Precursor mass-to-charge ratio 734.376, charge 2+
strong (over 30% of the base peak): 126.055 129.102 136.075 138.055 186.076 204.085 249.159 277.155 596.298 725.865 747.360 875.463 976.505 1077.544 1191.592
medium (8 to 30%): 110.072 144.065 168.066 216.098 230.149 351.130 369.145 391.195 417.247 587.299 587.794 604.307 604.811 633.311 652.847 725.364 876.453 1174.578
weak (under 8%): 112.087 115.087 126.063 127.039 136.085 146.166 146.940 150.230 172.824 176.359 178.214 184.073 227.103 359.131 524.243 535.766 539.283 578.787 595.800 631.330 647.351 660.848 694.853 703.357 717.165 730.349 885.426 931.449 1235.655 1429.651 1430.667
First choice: YINTTKNTDRIE
Probability correct: 99%
Close rivals: none in contention
Calculated monoisotopic mass: 1466.7365 Da; Intensity explained: 61%; Bond coverage: 10 of 11; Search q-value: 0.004; Precursor neutral mass: 1466.737 Da; Order taken from the database: T8-D9
Assigned peaks:
112.087	imm R-NH3
136.075	imm Y
216.098	int NT
230.149	int TK
249.159	a2
277.155	b2
391.195	b3
417.247	y3
539.283	y9^2
587.299	y10-H2O^2
587.794	y10-NH3^2
595.800	b10-NH3^2
596.298	y10^2
604.307	b10^2
633.311	y5
652.847	y11^2
660.848	b11^2
725.364	p-H2O^2
725.865	p-NH3^2
730.349	y6-NH3
747.360	y6
875.463	y7
976.505	y8
1077.544	y9
1174.578	y10-NH3
1191.592	y10

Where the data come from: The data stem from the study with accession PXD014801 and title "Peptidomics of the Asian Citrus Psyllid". The sample was taken from Diaphorina citri. Digestion enzyme: none used. Instrument = Orbitrap Fusion Lumos.